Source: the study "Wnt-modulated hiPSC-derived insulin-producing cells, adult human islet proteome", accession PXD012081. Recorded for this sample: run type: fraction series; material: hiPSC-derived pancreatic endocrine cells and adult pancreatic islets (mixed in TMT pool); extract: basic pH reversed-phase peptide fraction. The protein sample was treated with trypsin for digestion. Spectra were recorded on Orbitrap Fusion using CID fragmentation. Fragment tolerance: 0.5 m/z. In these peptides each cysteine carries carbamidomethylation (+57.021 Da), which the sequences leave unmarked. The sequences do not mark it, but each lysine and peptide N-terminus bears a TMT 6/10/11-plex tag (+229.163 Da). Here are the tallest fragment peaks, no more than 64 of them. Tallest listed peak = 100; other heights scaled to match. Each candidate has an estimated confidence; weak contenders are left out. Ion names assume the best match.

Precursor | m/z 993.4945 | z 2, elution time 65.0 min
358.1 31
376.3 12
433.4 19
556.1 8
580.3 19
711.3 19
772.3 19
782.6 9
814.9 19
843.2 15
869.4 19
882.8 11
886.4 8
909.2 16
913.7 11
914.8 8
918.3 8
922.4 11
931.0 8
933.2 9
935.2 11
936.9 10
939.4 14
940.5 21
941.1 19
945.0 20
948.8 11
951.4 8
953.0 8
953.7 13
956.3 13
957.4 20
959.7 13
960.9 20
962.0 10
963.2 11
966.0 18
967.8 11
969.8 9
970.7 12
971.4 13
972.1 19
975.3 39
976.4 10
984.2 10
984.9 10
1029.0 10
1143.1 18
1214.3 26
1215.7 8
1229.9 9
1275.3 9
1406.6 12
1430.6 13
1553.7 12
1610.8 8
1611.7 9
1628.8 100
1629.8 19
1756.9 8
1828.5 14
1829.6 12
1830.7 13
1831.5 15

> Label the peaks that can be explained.
- 580.3: y3 +FGK
- 711.3: y4 +M
- 869.4: y6 +SA
- 1430.6: y11
- 1628.8: y13 +PT
- 814.9: y13++
- 358.1: b1 +Q
- 772.3: b5
- 957.4: b7 +AN
- 1406.6: b11
- 1553.7: b12 +F
- 939.4: b7-H2O
- 1629.8: y13 iso1

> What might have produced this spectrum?
QPTSEANCSAMFGK - 99%

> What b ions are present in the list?
b1, b5, b7, b11 and b12.

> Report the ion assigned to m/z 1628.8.
That's y13 at m/z 1628.8, in other words the last 13 residues (PTSEANCSAMFGK), charge 1+.

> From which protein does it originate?
Sister chromatid cohesion protein PDS5 homolog A (PDS5A, Q29RF7), residues 525 to 538.